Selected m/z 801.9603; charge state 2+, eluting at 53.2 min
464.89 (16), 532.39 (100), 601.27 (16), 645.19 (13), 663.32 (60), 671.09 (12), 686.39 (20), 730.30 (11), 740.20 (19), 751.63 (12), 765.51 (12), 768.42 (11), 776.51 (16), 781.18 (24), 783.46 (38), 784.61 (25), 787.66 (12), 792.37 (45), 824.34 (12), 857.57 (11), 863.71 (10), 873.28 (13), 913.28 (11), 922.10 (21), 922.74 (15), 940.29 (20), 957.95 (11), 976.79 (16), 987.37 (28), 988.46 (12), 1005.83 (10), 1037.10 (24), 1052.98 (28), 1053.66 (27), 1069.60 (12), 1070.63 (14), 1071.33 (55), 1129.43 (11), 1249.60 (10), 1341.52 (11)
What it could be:
  VAGAVASALSIMPIFR | 0.90
Mods: none
Formula: C73H123N19O19S
Calculated mass: 1601.8963 Da
Precursor mass error: +6.1 ppm
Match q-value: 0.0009
Taxon: Acetobacterium wieringae
Order taken from the database: V1-L9, P13-R16
Labelled peaks:
532.39: y4
645.19: y5-H2O
663.32: y5
740.20: b9
776.51: y6
1053.66: b12-H2O
1071.33: b12

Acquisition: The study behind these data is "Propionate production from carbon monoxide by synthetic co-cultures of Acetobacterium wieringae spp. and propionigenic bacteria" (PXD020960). Organisms in this study: Acetobacterium wieringae and Anaerotignum neopropionicum DSM 3847. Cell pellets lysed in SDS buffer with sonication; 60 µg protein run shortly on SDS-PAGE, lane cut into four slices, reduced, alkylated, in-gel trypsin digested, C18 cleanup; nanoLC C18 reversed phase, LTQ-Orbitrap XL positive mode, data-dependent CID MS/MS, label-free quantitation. Conditions of this sample: strain: Acetobacterium wieringae strain JM + Anaerotignum neopropionicum DSM 3847; material: cell pellet; treatment: carbon monoxide with 20 mM acetate; medium: basal medium with 1 mM formate, 0.1 g/L yeast extract, 20 mM acetate, CO/N2/CO2 (50:30:20) headspace; time: day 4; extract: SDS lysate, in-gel trypsin digest; fraction: gel slice 1. Digested with trypsin. Fragmentation by CID. MS2 resolution: low (0.5 m/z tolerance).